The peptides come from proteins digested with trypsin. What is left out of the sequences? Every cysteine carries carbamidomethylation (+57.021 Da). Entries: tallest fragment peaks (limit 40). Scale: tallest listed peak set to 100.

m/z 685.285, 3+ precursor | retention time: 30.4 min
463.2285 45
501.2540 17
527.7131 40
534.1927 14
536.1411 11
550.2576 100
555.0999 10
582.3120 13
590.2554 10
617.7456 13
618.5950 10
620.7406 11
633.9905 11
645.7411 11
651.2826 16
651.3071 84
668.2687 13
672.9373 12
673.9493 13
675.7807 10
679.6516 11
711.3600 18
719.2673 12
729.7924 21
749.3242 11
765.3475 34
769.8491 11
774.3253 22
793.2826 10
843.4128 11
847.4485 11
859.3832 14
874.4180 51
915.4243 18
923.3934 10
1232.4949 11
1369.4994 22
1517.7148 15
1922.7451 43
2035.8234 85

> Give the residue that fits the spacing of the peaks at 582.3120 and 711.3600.
It works out to 129.0480, which fits glutamate (E) (residue mass 129.0426).

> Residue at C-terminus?
R = arginine.

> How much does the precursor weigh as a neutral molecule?
Multiplying (m/z − 1.00728) by 3 gives a neutral mass of 2052.833 Da.

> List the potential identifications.
  LPEIEEYY(+79.97)DGNTSSNSR (high)
  LPEIEEY(+79.97)YDGNTSSNSR (very low)

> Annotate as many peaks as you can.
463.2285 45 y4
501.2540 17 unknown
527.7131 40 unknown
534.1927 14 unknown
536.1411 11 int EYY(+79.97)
550.2576 100 y5
555.0999 10 unknown
582.3120 13 b5
590.2554 10 unknown
617.7456 13 unknown
618.5950 10 unknown
620.7406 11 unknown
633.9905 11 unknown
645.7411 11 unknown
651.2826 16 unknown
651.3071 84 y6
668.2687 13 unknown
672.9373 12 unknown
673.9493 13 unknown
675.7807 10 unknown
679.6516 11 unknown
711.3600 18 b6
719.2673 12 unknown
729.7924 21 unknown
749.3242 11 unknown
765.3475 34 y7
769.8491 11 unknown
774.3253 22 unknown
793.2826 10 unknown
843.4128 11 unknown
847.4485 11 unknown
859.3832 14 unknown
874.4180 51 b7
915.4243 18 unknown
923.3934 10 unknown
1232.4949 11 b9
1369.4994 22 unknown
1517.7148 15 unknown
1922.7451 43 y16-H2O
2035.8234 85 unknown